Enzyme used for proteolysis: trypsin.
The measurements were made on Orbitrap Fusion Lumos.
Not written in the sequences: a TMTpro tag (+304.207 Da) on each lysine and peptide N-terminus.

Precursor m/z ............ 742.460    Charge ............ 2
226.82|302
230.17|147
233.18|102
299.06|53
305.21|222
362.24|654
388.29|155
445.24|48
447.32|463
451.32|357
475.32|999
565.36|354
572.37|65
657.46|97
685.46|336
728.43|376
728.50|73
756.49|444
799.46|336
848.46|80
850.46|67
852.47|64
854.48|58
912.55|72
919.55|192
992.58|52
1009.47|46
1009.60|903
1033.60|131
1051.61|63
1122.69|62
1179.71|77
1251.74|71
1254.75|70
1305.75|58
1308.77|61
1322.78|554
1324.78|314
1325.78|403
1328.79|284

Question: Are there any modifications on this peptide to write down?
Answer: No.

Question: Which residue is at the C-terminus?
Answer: Lysine (K).

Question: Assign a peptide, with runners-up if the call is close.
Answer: GLPLAYNK
Confidence: 99%

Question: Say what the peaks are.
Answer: 305.21 (cleaved tag), 362.24 (b(1)), 445.24 (int(PLAY)), 447.32 (a(2)), 451.32 (y(1)), 475.32 (b(2)), 565.36 (y(2)), 572.37 (b(3)), 657.46 (a(4)), 685.46 (b(4)), 728.43 (y(3)), 728.50 (a(5)), 756.49 (b(5)), 799.46 (y(4)), 912.55 (y(5)), 919.55 (b(6)), 992.58 (y(6)-NH3), 1009.60 (y(6)), 1033.60 (b(7)), 1122.69 (y(7))

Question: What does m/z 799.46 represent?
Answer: m/z 799.46 corresponds to y(4), i.e. the last 4 residues (AYNK), charge 1+.

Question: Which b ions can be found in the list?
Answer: b1, b2, b3, b4, b5, b6 and b7.